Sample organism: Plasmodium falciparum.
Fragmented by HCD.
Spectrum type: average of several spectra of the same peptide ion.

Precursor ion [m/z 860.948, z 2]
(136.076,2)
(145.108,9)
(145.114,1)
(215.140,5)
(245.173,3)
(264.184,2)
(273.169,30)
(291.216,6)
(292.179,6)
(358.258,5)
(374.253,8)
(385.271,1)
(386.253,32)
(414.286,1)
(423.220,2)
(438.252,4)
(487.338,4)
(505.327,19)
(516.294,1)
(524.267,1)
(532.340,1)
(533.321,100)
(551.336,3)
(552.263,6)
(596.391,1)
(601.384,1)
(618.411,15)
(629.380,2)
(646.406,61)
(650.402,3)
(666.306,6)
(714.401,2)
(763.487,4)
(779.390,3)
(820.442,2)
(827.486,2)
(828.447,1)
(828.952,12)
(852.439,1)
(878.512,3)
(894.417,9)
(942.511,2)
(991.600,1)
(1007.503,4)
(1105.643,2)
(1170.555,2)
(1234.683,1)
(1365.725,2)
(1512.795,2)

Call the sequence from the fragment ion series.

Precursor: m/z 860.948; charge: 2+; neutral mass: 1719.881 Da.

y ions read from the C-terminal end; the starting point is water plus a proton (19.018):
y1 291.216: +272.198 = K(+144.10)
y2 438.252: +147.036 = M(+15.99)
y3 551.336: +113.084 = L/I
y4 714.401: +163.065 = Y
y5 827.486: +113.085 = L/I
y6 942.511: +115.025 = D
Gap from the last y ion to MH+: 778.38 = unidentified residues

b ions: N-terminus first, starting mass one proton (1.007):
b1 292.179: +291.172 = F with the terminal +144.10
b2 423.220: +131.041 = M
b3 552.263: +129.043 = E
b4 666.306: +114.043 = N
b5 779.390: +113.084 = L/I
b6 894.417: +115.027 = D
b7 1007.503: +113.086 = L/I

The matching sequence is (+144.10)-FMENLDLYIM(+15.99)K(+144.10), which has a calculated mass of 1719.882 Da. The ladders do not distinguish L from I.

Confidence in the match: firm
Labelled peaks: 136.076 is Imm-Y; 145.108 is cleaved tag; 264.184 is a1; 291.216 is y1; 292.179 is b1; 374.253 is y2-CH4SO; 423.220 is b2; 438.252 is y2; 487.338 is y3-CH4SO; 524.267 is a3; 533.321 is y3-H2O; 551.336 is y3; 552.263 is b3; 650.402 is y4-CH4SO; 666.306 is b4; 714.401 is y4; 763.487 is y5-CH4SO; 779.390 is b5; 827.486 is y5; 828.952 is prec-CH4SO^2+; 852.439 is prec-NH3^2+; 878.512 is y6-CH4SO; 894.417 is b6; 942.511 is y6; 991.600 is y7-CH4SO; 1007.503 is b7; 1105.643 is y8-CH4SO; 1234.683 is y9-CH4SO; 1365.725 is y10-CH4SO